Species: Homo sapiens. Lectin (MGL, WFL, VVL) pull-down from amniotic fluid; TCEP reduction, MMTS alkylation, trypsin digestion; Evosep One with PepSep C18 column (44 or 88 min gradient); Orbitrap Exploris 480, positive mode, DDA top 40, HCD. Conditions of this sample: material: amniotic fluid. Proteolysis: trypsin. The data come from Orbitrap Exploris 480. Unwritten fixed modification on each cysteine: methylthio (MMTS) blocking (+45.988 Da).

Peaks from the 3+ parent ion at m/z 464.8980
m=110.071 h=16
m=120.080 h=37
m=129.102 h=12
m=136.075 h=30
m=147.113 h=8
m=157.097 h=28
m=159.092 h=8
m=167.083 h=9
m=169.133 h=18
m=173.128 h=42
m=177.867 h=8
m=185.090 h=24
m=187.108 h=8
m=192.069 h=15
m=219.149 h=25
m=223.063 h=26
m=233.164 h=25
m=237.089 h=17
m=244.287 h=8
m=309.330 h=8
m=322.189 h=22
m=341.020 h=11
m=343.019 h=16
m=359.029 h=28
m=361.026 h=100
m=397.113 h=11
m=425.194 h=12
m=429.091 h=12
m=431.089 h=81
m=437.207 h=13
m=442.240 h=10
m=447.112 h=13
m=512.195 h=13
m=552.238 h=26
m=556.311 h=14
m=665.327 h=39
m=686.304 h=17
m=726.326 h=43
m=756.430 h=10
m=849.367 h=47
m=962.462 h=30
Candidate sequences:
#1 SPVFLYEDHTGK, 0.99
Theoretical neutral mass: 1391.6721 Da | Error: +0.0 ppm | Intensity explained: 31% | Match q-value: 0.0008 | Measured neutral mass: 1391.672 Da
Annotation:
849.367 y7+
120.080 imm(F)
136.075 imm(Y)
962.462 y8+
157.097 a2+
185.090 b2+
686.304 y6+
110.071 imm(H)
129.102 y1-H2O+
425.194 y7++
442.240 y4+
167.083 b2-H2O+
187.108 y2-NH3+
147.113 y1+